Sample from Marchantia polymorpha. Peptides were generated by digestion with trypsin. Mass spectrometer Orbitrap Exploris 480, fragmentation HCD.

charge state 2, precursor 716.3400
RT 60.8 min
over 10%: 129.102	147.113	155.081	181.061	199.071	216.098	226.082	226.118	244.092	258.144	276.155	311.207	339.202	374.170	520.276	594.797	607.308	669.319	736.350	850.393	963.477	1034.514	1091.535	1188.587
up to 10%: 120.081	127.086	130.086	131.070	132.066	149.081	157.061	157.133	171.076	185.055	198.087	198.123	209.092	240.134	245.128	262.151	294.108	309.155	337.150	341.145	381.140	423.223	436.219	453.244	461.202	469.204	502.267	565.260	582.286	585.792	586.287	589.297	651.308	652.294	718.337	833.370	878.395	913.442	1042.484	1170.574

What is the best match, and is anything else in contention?
NEPGAINESPFEK - near certain

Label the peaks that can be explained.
{"imm. F": 120.081, "int. PG-CO": 127.086, "y1-H2O": 129.102, "y1-NH3": 130.086, "y1": 147.113, "int. PG": 155.081, "a2": 216.098, "b2-H2O": 226.082, "int. PGA": 226.118, "b2": 244.092, "int. PF": 245.128, "y2-H2O": 258.144, "y2": 276.155, "int. PGAI": 339.202, "b3": 341.145, "int. PFE": 374.170, "b4-NH3": 381.140, "y3": 423.223, "int. PGAIN": 453.244, "int. ESPF": 461.202, "b5": 469.204, "y4-H2O": 502.267, "y4": 520.276, "b6-NH3": 565.260, "b6": 582.286, "y11-H2O^2+": 585.792, "y11-NH3^2+": 586.287, "y5-H2O": 589.297, "y11^2+": 594.797, "y5": 607.308, "y6-H2O": 718.337, "y6": 736.350, "y7-NH3": 833.370, "y7": 850.393, "y8": 963.477, "y9": 1034.514, "y10": 1091.535, "y11-H2O": 1170.574, "y11": 1188.587}

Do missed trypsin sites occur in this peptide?
Missed cleavages: none.

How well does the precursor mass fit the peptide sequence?
The error is -1.6 ppm, given a calculated m/z of 716.3412.

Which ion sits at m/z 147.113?
The peak at m/z 147.113 is y1: the last residue (K), charge 1+.